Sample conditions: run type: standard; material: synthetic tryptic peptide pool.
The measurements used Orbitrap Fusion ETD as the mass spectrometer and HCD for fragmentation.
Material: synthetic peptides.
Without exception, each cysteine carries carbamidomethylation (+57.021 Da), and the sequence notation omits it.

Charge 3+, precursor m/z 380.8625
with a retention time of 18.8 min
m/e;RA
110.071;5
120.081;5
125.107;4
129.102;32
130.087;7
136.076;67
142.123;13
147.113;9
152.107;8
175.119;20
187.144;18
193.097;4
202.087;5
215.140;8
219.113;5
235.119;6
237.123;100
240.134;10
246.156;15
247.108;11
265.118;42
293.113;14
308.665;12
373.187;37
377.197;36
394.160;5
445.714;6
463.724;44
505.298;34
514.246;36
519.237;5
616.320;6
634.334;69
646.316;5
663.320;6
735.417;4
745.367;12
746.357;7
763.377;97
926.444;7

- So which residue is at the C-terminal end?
  The residue is arginine (R).

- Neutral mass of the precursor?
  The calculation (m/z − 1.00728) × 3 returns 1139.566 Da.

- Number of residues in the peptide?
  It contains 9 residues.

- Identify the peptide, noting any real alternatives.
  LTYEEKMAR
Posterior probability: 99%

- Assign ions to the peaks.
  175.119 -> y1; 246.156 -> y2; 377.197 -> y3; 634.334 -> y5; 763.377 -> y6; 926.444 -> y7; 463.724 -> y7++; 514.246 -> y8++; 215.140 -> b2; 616.320 -> y5-H2O; 308.665 -> y5-H2O++; 745.367 -> y6-H2O; 373.187 -> y6-H2O++; 187.144 -> a2; 237.123 -> TY-CO internal; 247.108 -> TY-H2O internal; 265.118 -> TY internal; 293.113 -> YE internal; 394.160 -> TYE internal; 136.076 -> immonium Y

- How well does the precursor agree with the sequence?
  The error is +1.0 ppm relative to the theoretical m/z of 380.8621.